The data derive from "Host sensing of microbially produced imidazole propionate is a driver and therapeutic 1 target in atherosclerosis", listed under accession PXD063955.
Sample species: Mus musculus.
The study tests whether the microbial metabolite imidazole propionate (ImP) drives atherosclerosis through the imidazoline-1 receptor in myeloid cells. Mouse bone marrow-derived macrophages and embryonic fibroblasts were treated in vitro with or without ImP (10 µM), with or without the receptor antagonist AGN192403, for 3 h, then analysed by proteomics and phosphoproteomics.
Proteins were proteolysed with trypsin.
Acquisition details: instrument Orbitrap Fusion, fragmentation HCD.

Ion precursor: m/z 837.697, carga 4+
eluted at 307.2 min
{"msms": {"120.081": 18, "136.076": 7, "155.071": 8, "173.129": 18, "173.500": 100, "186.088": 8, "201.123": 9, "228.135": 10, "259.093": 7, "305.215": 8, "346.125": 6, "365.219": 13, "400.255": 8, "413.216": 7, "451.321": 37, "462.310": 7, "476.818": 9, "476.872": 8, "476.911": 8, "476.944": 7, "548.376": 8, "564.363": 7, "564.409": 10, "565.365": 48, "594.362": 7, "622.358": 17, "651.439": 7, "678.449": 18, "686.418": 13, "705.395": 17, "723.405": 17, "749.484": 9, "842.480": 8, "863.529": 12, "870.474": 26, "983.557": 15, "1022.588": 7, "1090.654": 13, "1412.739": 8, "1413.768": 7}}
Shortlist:
  TVPPAVTGVTFLSGGQSEEEASINLNAINK[+304.2071]: strong
Modified residues: a TMTpro tag on K30
Molecular formula: C140[13C]7H240N36[15N]2O50
Share of listed intensity explained: 44%
Bonds covered: 8 of 29
Organism: Mus musculus
Matched peaks:
| m/z | ion |
|---|---|
| 120.081 | imm(F) |
| 173.129 | a(2) |
| 201.123 | b(2) |
| 305.215 | intact tag |
| 346.125 | int. SEE |
| 365.219 | int. VPPA |
| 413.216 | int. NLNA |
| 451.321 | y(1) |
| 565.365 | y(2) |
| 678.449 | y(3) |
| 705.395 | b(8)-H2O |
| 723.405 | b(8) |
| 749.484 | y(4) |
| 863.529 | y(5) |
| 1090.654 | y(7) |